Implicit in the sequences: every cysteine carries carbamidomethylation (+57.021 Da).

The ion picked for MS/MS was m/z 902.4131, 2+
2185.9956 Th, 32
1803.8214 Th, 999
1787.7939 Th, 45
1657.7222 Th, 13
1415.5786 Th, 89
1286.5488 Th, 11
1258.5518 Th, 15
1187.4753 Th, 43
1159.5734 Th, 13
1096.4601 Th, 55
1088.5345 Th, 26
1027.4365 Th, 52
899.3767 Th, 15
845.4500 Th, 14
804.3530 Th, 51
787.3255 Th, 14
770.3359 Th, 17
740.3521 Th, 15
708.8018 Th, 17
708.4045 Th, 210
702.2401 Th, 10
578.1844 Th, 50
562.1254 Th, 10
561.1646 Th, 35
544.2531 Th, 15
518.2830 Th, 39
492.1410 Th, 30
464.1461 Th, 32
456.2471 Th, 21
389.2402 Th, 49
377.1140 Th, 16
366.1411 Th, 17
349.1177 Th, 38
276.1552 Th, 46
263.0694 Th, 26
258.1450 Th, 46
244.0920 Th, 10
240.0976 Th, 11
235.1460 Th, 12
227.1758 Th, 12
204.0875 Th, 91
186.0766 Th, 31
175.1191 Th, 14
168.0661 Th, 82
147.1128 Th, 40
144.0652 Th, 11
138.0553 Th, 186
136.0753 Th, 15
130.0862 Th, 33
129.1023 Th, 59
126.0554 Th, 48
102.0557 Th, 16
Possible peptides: {"RGENSPEEQCVEIEK": "99%"}
PTMs: only the fixed ones | Formula: C72H118N22O30S | Calculated mass: 1802.8105 Da | Mass error: +0.6 ppm | Explained intensity: 56% | Cleavages seen: 9 of 14 | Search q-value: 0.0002 | Species: Trypanosoma brucei | Order taken from the database: R1-S5, P6-E7
Fragment annotation:
y1+: 147.1128
y2+: 276.1552
y3+: 389.2402
y4+: 518.2830
b5+: 544.2531
b7+: 770.3359
b8+: 899.3767
b9+: 1027.4365
b10+: 1187.4753
b11+: 1286.5488
b12+: 1415.5786
b14+: 1657.7222
y1-H2O+: 129.1023
y1-NH3+: 130.0862
y2-H2O+: 258.1450
y13-NH3++: 787.3255
a11+: 1258.5518
prec+: 1803.8214
E immonium: 102.0557

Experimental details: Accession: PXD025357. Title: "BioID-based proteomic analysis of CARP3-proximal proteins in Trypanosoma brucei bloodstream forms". Sample origin: Trypanosoma brucei. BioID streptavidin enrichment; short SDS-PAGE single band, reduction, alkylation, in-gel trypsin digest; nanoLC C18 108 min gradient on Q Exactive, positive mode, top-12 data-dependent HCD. The sample: material: cells; time: bloodstream form. enzyme=trypsin. The mass spectrometer used for acquisition was Q Exactive. Fragment m/z values are singly charged equivalents where a charge could be assigned, and as recorded otherwise.